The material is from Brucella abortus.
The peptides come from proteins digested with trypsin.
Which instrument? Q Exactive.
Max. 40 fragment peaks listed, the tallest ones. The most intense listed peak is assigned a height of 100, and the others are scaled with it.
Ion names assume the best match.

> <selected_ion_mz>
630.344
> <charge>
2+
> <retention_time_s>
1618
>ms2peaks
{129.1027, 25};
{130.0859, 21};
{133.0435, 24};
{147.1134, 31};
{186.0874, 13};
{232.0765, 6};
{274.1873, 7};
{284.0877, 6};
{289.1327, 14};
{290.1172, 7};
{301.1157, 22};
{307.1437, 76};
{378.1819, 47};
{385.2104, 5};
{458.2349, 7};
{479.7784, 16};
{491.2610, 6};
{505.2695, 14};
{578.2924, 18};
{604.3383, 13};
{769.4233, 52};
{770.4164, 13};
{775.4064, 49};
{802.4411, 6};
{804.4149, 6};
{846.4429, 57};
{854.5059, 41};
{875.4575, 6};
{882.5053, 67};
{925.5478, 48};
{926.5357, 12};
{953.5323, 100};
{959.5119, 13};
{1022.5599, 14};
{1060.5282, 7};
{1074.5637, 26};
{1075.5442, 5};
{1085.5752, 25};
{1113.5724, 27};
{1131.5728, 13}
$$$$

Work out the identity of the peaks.
- 147.11: y1
- 307.14: y2
- 378.18: y3
- 491.26: y4
- 604.34: y5
- 802.44: y7
- 479.78: y8++
- 458.23: b4
- 769.42: b7
- 385.21: b7++
- 882.51: b8
- 953.53: b9
- 1113.57: b10
- 129.10: y1-H2O
- 130.09: y1-NH3
- 289.13: y2-H2O
- 290.12: y2-NH3
- 854.51: a8
- 925.55: a9
- 1085.58: a10
- 232.08: int. AC(cam)
- 133.04: immonium C(cam)

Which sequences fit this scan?
VSDRPTLIAC(cam)K, confident, 99%
Probable co-eluting peptide: GQDLAGNVTGTAR, charge 2, m/z 630.32; its peaks: b2 186.09, b3 301.12, y5 505.27, y8 775.41, y9 846.44